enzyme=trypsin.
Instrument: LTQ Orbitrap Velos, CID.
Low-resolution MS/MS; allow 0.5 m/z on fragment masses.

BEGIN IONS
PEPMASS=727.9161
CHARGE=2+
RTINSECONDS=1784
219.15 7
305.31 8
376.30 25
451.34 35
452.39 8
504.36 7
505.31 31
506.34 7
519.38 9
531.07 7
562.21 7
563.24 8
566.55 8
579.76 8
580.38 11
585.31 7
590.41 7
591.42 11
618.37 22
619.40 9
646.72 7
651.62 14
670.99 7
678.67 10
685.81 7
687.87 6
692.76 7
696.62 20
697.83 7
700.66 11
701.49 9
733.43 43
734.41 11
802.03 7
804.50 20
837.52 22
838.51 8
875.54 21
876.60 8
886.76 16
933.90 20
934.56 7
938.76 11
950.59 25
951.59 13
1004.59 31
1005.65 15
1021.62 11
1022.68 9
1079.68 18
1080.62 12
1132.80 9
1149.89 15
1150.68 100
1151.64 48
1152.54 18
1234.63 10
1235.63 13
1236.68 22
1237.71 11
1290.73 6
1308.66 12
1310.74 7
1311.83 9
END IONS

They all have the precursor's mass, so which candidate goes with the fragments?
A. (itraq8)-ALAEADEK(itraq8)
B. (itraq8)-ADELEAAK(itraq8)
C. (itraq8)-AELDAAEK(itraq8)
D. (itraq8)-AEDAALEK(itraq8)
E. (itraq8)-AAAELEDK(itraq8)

(itraq8)-AELDAAEK(itraq8) (C). For the b and y ions, the match counts are 6 for A, 6 for B, 13 for C, 8 for D and 6 for E.

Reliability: 0.99
Peak identities: {"b1": 376.30, "y1": 451.34, "y1 isotope": 452.39, "b2": 505.31, "b2 isotope": 506.34, "y2": 580.38, "a3": 590.41, "b3": 618.37, "b3 isotope": 619.40, "b4": 733.43, "b4 isotope": 734.41, "b5": 804.50, "y5": 837.52, "y5 isotope": 838.51, "b6": 875.54, "b6 isotope": 876.60, "y6": 950.59, "y6 isotope": 951.59, "b7": 1004.59, "b7 isotope": 1005.65, "y7": 1079.68, "y7 isotope": 1080.62}